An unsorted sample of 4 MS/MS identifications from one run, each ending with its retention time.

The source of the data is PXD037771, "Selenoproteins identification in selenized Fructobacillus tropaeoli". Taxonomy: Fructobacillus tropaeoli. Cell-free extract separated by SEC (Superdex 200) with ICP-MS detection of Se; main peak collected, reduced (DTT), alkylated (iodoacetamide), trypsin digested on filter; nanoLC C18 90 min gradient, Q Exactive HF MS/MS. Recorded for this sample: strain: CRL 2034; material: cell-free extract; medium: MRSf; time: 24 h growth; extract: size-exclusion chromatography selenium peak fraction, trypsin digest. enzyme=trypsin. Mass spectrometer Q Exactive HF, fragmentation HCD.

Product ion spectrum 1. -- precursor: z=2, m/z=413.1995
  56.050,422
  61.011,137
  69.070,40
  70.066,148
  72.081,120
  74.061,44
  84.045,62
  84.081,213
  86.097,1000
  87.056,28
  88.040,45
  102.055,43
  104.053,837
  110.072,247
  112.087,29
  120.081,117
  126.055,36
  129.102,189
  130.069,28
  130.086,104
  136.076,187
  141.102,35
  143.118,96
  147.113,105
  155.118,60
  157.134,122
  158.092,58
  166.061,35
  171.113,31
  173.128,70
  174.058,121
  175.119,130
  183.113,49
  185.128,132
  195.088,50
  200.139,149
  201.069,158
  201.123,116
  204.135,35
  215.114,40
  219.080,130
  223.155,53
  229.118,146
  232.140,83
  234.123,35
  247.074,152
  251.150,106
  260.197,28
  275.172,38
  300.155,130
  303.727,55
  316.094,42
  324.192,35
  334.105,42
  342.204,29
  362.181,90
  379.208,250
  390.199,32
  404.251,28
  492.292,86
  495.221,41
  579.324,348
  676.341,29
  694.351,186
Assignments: y1 +R = 175.119, y2 +G = 232.140, y3 +F = 379.208, y4 +L = 492.292, y5 +S = 579.324, y6 +D = 694.351, b2 +MD = 247.074, b3 +S = 334.105, y1-NH3 = 158.092, y2-NH3 = 215.114, y3-NH3 = 362.181, y6-H2O = 676.341, b3-H2O = 316.094, a2 = 219.080, internal SL-CO = 173.128, internal SL-H2O = 183.113, internal SL = 201.123, Imm-L/I = 86.097, Imm-D = 88.040, Imm-M = 104.053, Imm-R-NH3 = 112.087, Imm-F = 120.081
Peptide: MDSLFGR, probability 0.99
Retention time: 43.7 min

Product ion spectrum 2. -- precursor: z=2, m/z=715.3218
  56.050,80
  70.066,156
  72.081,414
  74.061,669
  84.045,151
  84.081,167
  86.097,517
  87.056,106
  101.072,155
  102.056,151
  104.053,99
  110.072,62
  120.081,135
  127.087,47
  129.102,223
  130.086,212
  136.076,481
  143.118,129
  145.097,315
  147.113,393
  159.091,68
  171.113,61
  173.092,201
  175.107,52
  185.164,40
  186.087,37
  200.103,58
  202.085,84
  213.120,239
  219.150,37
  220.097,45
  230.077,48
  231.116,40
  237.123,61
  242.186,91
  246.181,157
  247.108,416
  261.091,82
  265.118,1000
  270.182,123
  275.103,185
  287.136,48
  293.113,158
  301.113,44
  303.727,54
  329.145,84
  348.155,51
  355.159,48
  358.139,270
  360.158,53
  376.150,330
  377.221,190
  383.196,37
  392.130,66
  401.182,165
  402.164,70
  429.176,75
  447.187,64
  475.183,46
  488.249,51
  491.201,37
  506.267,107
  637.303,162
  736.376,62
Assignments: y1 +K = 147.113, y2 +V = 246.181, y3 +M = 377.221, y4 +E = 506.267, y5 +M = 637.303, y6 +V = 736.376, b2 +EY = 293.113, y1-H2O = 129.102, y1-NH3 = 130.086, y4-H2O = 488.249, b2-H2O = 275.103, b3-H2O = 376.150, b4-H2O = 447.187, a1 = 102.056, a2 = 265.118, internal TA-CO = 145.097, internal TA = 173.092, internal AN = 186.087, internal ND = 230.077, internal VM = 231.116, internal ME = 261.091, internal TAN = 287.136, internal AND = 301.113, internal NDV = 329.145, internal VME = 360.158, internal MEM = 392.130, internal TAND = 402.164, internal DVME = 475.183, internal VMEM = 491.201, Imm-V = 72.081, Imm-T = 74.061, Imm-E-H2O = 84.045, Imm-K-NH3 = 84.081, Imm-N = 87.056, Imm-M = 104.053, Imm-Y = 136.076
Peptide: EYTANDVMEMVK, probability 0.99
Retention time: 51.4 min

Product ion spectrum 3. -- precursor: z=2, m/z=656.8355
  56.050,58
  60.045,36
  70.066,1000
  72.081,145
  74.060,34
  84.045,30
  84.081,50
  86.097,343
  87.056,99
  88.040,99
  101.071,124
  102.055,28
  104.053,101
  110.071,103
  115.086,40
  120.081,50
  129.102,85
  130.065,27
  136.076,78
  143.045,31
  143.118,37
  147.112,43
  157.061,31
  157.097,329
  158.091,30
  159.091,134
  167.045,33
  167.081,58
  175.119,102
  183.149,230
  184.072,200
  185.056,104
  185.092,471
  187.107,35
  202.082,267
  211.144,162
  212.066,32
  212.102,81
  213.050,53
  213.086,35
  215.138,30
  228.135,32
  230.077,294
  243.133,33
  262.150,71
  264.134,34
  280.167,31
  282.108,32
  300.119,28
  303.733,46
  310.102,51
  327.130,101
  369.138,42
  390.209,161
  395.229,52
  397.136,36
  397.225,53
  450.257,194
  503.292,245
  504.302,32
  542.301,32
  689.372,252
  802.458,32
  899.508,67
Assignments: y1 +R = 175.119, y2 +S = 262.150, y3 +Q = 390.209, y4 +L = 503.292, y5 +W = 689.372, y6 +L = 802.458, y7 +P = 899.508, y7^2 = 450.257, y9^2 +PS = 542.301, b2 +ND = 230.077, b3 +P = 327.130, y1-NH3 = 158.091, b2-H2O = 212.066, b2-NH3 = 213.050, b3-NH3 = 310.102, b4-NH3 = 397.136, a1 = 87.056, a2 = 202.082, internal PS-CO = 157.097, internal PS-H2O = 167.081, internal PL-CO = 183.149, internal PS = 185.092, internal PL = 211.144, internal DP = 213.086, internal DPS-H2O = 282.108, internal DPS = 300.119, internal PSPL = 395.229, internal PLW = 397.225, Imm-S = 60.045, Imm-P = 70.066, Imm-Q-NH3 = 84.045, Imm-L/I = 86.097, Imm-D = 88.040, Imm-Q = 101.071, Imm-W = 159.091
Peptide: NDPSPLWLQSR, probability 0.99
Retention time: 48.6 min

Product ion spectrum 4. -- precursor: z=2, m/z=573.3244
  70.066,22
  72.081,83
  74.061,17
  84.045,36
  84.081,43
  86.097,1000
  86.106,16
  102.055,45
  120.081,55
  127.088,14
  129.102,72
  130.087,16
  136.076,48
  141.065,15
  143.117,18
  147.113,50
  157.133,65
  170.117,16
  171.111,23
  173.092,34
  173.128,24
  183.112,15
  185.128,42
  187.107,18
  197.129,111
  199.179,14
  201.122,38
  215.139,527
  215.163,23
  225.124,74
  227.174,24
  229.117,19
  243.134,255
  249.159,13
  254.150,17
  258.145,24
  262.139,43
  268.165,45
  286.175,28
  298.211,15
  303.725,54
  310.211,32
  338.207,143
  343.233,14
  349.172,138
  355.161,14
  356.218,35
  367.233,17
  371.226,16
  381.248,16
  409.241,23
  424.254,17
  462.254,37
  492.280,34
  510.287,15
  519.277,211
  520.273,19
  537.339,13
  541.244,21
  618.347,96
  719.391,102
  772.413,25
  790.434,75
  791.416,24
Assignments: y1 +K = 147.113, y2 +D = 262.139, y3 +S = 349.172, y4 +L = 462.254, y5 +G = 519.277, y6 +V = 618.347, y7 +T = 719.391, y8 +A = 790.434, b2 +EL = 243.134, b3 +L = 356.218, y1-H2O = 129.102, y1-NH3 = 130.087, y8-H2O = 772.413, b2-H2O = 225.124, b3-H2O = 338.207, b4-H2O = 409.241, b5-H2O = 510.287, a1 = 102.055, a2 = 215.139, internal GL-CO = 143.117, internal LA-CO = 157.133, internal GL = 171.111, internal AT = 173.092, internal TV-CO = 173.128, internal TV-H2O = 183.112, internal LA = 185.128, internal LL-CO = 199.179, internal TV = 201.122, internal LL = 227.174, internal TVG = 258.145, internal LAT-H2O = 268.165, internal LAT = 286.175, internal LLA = 298.211, internal TVGL = 371.226, Imm-V = 72.081, Imm-T = 74.061, Imm-E-H2O = 84.045, Imm-K-NH3 = 84.081, Imm-L/I = 86.097
Peptide: ELLATVGLSDK, probability 0.99
Retention time: 49.1 min